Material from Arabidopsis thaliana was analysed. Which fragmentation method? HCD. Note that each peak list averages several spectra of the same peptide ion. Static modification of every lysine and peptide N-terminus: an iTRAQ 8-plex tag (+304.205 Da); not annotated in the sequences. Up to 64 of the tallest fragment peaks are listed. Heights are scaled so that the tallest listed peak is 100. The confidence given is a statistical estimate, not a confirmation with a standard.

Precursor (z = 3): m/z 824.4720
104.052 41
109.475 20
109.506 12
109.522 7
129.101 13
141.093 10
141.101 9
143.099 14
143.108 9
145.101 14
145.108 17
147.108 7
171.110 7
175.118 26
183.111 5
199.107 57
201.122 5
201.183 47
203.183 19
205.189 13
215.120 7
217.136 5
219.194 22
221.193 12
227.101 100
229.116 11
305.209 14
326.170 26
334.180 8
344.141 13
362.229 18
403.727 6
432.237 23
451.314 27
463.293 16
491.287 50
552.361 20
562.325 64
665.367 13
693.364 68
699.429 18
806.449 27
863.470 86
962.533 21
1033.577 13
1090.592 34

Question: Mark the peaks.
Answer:
mz,ion
451.314,y1
552.361,y2
699.429,y3
491.287,b1
562.325,b2
693.364,b3
806.449,b4
863.470,b5
962.533,b6
1033.577,b7
1090.592,b8
463.293,a1
665.367,a3
171.110,internal LG
199.107,internal PE-CO
201.122,internal EV-CO
227.101,internal PE
229.116,internal EV
326.170,internal PEV
104.052,imm(M)
305.209,whole tag

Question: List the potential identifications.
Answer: WAMLGVAGMLLPEVFTK
Conf.: 99%

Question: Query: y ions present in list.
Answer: y1, y2 and y3.